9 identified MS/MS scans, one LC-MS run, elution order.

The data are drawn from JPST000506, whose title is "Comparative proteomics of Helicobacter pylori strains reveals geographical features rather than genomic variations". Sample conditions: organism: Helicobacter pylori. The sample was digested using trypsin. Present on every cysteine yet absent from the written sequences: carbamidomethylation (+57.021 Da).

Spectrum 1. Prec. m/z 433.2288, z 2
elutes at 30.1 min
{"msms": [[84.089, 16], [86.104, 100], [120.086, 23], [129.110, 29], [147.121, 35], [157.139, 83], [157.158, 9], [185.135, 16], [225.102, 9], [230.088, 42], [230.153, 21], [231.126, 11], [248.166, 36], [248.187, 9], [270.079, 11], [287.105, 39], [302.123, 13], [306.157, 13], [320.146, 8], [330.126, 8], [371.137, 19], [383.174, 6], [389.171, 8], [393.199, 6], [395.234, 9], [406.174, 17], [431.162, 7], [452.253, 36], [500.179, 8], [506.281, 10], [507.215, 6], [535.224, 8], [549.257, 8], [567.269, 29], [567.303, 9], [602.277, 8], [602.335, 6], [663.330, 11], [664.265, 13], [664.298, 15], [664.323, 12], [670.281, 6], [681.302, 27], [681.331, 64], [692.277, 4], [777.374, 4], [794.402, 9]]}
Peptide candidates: {"ALNDGFTK": "99%"}
Formula: C38H60N10O13
Backbone bonds with an ion: 6 of 7
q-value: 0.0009
Assignments:
y2-H2O 230.153
y2 248.166
y3 395.234
y4 452.253
y5-H2O 549.257
y5 567.269
y6-NH3 664.298
y6 681.331
y7-NH3 777.374
y7 794.402

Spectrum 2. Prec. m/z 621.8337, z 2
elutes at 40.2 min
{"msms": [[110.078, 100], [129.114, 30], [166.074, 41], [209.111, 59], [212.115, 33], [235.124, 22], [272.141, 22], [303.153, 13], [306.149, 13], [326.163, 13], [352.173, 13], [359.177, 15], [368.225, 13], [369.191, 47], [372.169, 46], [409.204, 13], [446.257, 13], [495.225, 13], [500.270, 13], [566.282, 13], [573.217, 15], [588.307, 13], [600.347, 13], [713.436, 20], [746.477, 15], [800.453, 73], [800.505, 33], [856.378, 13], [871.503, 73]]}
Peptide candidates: {"YAHASLITPNR": "90%"}
Formula: C55H87N17O16
Backbone bonds with an ion: 4 of 10
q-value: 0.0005
Assignments:
R immonium 129.114
y3-NH3 369.191
b3 372.169
y5 600.347
y6 713.436
y7 800.453
y8 871.503

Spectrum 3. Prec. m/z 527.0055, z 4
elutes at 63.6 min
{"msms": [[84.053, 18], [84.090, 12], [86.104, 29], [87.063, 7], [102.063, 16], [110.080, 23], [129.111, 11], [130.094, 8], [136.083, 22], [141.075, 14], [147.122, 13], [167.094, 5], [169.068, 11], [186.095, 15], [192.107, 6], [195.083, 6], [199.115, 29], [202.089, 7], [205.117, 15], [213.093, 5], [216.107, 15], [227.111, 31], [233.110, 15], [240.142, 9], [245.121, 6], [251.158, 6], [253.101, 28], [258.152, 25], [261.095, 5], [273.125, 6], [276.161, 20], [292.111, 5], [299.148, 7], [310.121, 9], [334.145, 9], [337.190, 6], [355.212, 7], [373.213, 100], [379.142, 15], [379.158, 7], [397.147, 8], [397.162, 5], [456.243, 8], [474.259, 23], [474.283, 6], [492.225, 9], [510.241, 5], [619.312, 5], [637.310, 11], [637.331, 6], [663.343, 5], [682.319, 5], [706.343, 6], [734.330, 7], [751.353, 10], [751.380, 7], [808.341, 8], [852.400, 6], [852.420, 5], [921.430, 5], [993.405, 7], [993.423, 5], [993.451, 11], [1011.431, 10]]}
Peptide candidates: {"ANSQTIHDGSIETNYTPEK": "90%"}
Formula: C88H137N25O35
Backbone bonds with an ion: 7 of 18
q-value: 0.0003
Protein: Malate:quinone oxidoreductase (mqo, O24913)
Assignments:
a3 245.121
y2 276.161
y3 373.213
int TNY 379.158
y4-H2O 456.243
y4 474.259
y5-H2O 619.312
y5 637.310
y6-NH3 734.330
y6 751.353
y7 852.400
b10-H2O 993.451
b10 1011.431

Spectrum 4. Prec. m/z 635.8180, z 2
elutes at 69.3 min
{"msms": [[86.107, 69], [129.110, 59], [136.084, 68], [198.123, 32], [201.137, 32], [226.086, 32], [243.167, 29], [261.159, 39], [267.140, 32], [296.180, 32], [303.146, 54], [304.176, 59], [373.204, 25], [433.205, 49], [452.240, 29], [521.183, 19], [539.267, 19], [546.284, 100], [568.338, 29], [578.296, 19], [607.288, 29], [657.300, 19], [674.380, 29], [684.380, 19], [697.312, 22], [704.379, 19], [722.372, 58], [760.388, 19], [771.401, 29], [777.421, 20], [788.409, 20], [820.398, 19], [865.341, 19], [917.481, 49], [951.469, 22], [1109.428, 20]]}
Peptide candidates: {"(-17.03)-QEIENKIEER": "90%"}
Formula: C53H87N15O21
Backbone bonds with an ion: 4 of 9
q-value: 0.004
Protein: Cysteine--tRNA ligase (cysS, P41259)
Assignments:
y3 433.205
y4 546.284
y5 674.380
y6-NH3 771.401
y7 917.481

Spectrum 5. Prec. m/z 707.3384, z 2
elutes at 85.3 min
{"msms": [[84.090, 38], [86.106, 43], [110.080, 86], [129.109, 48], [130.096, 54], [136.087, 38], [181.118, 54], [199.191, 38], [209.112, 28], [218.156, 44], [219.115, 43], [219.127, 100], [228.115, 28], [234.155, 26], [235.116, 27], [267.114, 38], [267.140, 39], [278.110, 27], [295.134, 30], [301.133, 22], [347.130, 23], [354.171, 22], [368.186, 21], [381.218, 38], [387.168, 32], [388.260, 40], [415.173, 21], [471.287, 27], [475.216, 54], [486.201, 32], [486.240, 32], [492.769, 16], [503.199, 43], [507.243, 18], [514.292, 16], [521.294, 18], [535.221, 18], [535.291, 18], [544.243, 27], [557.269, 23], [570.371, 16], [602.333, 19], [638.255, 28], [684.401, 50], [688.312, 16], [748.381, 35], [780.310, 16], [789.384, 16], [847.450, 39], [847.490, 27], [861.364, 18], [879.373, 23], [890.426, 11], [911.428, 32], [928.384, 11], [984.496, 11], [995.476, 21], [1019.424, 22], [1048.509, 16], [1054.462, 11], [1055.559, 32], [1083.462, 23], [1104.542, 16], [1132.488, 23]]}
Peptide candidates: {"YMAHYNVM(+15.99)GLAK": "90%"}
Formula: C63H96N16O17S2
Backbone bonds with an ion: 5 of 11
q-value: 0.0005
Protein: Enoyl-[acyl-carrier-protein] reductase [NADH] FabI (fabI, O24990)
Assignments:
a2 267.114
y4 388.260
y5-CH4SO 471.287
b4 503.199
y5 535.291
y7-CH4SO 684.401
b6 780.310
b7-H2O 861.364
b7 879.373
y9 1048.509
y10-CH4SO 1055.559

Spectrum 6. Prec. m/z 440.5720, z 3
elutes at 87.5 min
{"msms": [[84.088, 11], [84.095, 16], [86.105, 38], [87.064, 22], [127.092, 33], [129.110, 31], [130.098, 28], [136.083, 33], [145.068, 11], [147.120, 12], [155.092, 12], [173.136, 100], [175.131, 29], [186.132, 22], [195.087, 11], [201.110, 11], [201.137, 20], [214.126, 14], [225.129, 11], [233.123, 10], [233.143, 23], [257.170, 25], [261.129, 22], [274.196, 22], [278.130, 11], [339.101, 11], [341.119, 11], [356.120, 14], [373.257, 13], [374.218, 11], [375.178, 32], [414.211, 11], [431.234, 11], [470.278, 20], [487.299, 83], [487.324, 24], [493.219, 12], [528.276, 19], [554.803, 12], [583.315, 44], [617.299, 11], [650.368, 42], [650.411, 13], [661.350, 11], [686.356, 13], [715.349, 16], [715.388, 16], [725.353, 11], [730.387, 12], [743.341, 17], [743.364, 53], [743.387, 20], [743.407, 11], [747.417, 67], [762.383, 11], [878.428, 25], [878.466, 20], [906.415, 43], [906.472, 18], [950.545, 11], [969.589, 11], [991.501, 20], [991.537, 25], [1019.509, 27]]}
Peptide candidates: {"SLGSNNPYNVVR": "90%"}
Formula: C56H90N18O19
Backbone bonds with an ion: 5 of 11
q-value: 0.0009
Protein: Small ribosomal subunit protein uS5 (rpsE, P66572)
Assignments:
y3 373.257
y7++ 431.234
y4-NH3 470.278
y4 487.299
y5 650.368
y6-NH3 730.387
y6 747.417

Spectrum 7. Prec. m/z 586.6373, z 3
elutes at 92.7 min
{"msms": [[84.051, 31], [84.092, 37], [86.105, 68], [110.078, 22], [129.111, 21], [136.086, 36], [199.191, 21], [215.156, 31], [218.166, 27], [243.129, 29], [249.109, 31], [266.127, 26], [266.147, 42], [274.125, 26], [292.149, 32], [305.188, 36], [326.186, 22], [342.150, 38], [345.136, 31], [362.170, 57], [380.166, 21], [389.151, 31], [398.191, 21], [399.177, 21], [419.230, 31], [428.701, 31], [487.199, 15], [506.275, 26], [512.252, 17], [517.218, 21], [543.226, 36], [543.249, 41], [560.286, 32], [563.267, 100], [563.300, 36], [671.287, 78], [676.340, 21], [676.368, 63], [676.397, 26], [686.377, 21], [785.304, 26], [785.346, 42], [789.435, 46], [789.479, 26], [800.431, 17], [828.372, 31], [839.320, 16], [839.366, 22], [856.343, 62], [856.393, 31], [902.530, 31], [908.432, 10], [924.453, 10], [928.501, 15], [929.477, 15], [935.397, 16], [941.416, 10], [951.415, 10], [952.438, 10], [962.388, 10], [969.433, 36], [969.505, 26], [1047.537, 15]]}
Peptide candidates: {"HQNYQNALILGSGGSAK": "99%"}
Formula: C75H120N24O25
Backbone bonds with an ion: 10 of 16
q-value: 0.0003
Assignments:
b2 266.127
y3 305.188
b3 380.166
y5 419.230
b4 543.226
b5 671.287
y8 676.368
b6 785.346
y9 789.435
y10 902.530
b8-NH3 952.438

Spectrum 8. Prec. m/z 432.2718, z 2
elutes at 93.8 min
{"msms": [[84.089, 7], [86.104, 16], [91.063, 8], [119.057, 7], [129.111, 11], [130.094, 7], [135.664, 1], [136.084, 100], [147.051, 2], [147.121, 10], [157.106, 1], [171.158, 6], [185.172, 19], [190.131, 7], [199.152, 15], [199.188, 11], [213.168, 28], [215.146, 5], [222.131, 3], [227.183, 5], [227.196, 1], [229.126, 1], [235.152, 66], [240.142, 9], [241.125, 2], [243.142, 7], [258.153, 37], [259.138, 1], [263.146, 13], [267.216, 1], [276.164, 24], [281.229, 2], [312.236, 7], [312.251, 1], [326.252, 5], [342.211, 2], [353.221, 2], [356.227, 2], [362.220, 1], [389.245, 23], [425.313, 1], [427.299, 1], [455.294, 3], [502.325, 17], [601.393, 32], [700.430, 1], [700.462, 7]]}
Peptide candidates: {"YVVLIEK": "90%"}
Formula: C42H70N8O11
Backbone bonds with an ion: 4 of 6
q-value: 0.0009
Protein: Small ribosomal subunit protein uS15 (rpsO, P56022)
Assignments:
y3 389.245
y4 502.325
y5 601.393
y6 700.462

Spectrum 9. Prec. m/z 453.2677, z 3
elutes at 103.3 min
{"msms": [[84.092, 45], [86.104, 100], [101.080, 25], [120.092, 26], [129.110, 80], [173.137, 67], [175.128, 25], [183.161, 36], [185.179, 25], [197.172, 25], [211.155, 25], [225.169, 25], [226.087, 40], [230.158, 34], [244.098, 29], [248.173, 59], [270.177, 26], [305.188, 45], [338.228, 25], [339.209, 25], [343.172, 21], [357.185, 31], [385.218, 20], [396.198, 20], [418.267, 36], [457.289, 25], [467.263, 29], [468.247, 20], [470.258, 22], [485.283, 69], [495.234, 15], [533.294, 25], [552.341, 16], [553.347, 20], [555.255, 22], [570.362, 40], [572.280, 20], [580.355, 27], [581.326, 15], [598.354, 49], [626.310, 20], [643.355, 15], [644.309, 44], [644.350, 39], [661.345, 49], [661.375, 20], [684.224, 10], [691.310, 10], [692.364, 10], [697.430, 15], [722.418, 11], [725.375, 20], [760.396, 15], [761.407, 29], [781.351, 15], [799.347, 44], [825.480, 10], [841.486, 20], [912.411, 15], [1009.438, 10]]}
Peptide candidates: {"KLNEIVQDIGTK": "90%"}
Formula: C59H104N16O20
Backbone bonds with an ion: 5 of 11
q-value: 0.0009
Assignments:
y3 305.188
b3-NH3 339.209
y4 418.267
b4-H2O 467.263
b4-NH3 468.247
y5 533.294
a5 570.362
b5-H2O 580.355
b5-NH3 581.326
b5 598.354
y6 661.345
b6 697.430
b7 825.480